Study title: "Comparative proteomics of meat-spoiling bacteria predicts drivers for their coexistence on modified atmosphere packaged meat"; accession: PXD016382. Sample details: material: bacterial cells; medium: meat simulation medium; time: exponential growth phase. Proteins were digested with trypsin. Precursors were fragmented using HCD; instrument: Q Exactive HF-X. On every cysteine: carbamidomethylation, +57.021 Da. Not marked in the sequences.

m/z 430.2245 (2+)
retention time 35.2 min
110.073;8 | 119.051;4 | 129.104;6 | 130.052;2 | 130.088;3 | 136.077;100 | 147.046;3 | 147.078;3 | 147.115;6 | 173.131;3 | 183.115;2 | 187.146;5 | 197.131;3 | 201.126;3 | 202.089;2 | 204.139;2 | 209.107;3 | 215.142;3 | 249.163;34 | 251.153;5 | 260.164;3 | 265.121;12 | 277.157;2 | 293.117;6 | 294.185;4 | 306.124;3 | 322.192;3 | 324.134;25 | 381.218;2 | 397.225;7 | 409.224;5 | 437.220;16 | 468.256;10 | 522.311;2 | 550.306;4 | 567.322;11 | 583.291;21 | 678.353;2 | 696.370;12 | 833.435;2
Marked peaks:
imm H 110.073
y1-NH3+ 130.052
imm Y 136.077
y1+ 147.078
int AH 209.107
a2+ 249.163
int HL 251.153
y2+ 260.164
b2+ 277.157
int AHL 322.192
int DAH 324.134
y3+ 397.225
int IDAH 437.220
y5+ 583.291
y6+ 696.370
Top candidate: YIDAHLQ
Confidence: 99%
Lower-ranked matches: -
Precursor error: +12.6 ppm | Explained intensity: 69% | Bonds covered: 5 of 6 | From protein: Acyl carrier protein (acpP, A0AAW8RDB5) | Protein positions: 79-85 | Organism: Carnobacterium divergens | Neutral mass: 858.434 Da | Residues whose order the peaks leave open: D3-A4